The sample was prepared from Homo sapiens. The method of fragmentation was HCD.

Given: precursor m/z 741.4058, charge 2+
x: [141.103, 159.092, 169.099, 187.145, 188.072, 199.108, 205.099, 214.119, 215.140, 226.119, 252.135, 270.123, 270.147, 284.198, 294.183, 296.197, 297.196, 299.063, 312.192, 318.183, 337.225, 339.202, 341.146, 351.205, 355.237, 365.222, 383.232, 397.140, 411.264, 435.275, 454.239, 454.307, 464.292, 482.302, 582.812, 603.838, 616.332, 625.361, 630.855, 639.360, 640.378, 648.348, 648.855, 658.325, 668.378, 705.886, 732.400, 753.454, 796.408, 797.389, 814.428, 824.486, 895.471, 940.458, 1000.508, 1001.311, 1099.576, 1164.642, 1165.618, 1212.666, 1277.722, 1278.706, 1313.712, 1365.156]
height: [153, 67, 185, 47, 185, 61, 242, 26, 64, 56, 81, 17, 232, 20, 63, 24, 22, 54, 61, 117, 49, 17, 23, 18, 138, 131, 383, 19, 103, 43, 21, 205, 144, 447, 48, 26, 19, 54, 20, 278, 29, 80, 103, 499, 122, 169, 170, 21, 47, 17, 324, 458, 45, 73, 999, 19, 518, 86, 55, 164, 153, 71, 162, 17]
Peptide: APTLVWRPGGELW [0.99]
Modifications: none
Calculated mass: 1480.7827 Da
Cleavages seen: 9 of 12
Protein's organism: Homo sapiens
Precursor neutral mass: 1480.797 Da
Stretches of unproven order: P8-E11
What each peak is:
ion	m/z
a2	141.103
Imm-W	159.092
b2	169.099
internal TL-CO	187.145
internal PT	199.108
y1	205.099
internal TL	215.140
b3-H2O	252.135
b3	270.147
internal PTL-H2O	294.183
internal PTL	312.192
y2	318.183
internal PGGE	341.146
a4	355.237
b4-H2O	365.222
b4	383.232
internal PTLV	411.264
a5	454.307
b5-H2O	464.292
b5	482.302
b11++	582.812
b12++	639.360
y11-H2O++	648.348
y11-H2O++ isotope	648.855
y6	658.325
b6	668.378
y12++	705.886
p-H2O++	732.400
y7	814.428
b7	824.486
y8	1000.508
y9	1099.576
y10	1212.666
b12	1277.722
y11	1313.712